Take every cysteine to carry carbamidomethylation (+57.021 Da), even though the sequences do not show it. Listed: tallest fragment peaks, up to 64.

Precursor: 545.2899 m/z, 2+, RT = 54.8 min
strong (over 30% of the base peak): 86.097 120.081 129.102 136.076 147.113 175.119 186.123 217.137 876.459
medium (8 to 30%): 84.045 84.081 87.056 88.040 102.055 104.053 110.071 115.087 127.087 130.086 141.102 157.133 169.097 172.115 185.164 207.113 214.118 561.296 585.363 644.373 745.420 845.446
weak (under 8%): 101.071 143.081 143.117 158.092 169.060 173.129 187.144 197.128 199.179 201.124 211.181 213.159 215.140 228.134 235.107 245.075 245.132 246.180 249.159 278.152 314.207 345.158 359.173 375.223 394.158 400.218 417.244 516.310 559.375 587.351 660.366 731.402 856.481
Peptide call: MINAVSGIER
ID confidence: 99%
Mass error: +0.4 ppm
Share of listed intensity explained: 29%
Cleavages seen: 6 of 9
Observed mass: 1088.565 Da
Order not shown by the fragments: M1-I2, S6-G7, I8-E9
Ion assignments: {"y1": 175.119, "y3": 417.244, "y5": 561.296, "y6": 660.366, "y7": 731.402, "y8": 845.446, "b2": 245.132, "b3": 359.173, "y1-NH3": 158.092, "y3-NH3": 400.218, "a2": 217.137, "E-H2O immonium": 84.045, "L/I immonium": 86.097, "N immonium": 87.056, "E immonium": 102.055, "M immonium": 104.053}

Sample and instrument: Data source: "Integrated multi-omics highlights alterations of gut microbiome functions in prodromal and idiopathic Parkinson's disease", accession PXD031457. Sample details: organism: human gut metagenome; material: feces. The protein sample was treated with trypsin for digestion. The mass spectrometer was Q Exactive HF.